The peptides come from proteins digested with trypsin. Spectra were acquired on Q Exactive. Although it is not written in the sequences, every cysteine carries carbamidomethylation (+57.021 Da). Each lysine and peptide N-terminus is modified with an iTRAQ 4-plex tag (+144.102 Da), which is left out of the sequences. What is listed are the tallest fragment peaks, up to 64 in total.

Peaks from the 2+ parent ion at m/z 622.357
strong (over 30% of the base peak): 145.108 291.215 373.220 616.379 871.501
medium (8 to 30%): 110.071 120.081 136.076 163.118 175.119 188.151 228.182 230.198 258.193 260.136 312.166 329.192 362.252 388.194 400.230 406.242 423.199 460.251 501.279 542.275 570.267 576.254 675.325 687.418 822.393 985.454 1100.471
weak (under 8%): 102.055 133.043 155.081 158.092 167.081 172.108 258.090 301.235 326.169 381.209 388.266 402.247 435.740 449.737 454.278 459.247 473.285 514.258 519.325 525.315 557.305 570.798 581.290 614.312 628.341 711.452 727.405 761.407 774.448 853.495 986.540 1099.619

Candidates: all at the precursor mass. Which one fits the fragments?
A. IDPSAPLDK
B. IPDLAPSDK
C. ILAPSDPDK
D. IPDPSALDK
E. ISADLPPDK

A, IDPSAPLDK.

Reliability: 99%
Peak labels: intact tag = 145.108, a_1 = 230.198, b_1 = 258.193, y_1 = 291.215, internal-PLD = 326.169, b_2 = 373.220, y_2 = 406.242, y_3 = 519.325, b_4 = 557.305, internal-PSAPLD = 581.290, y_4 = 616.379, b_5 = 628.341, y_5 = 687.418, y_6 = 774.448, y_7-H2O = 853.495, y_7 = 871.501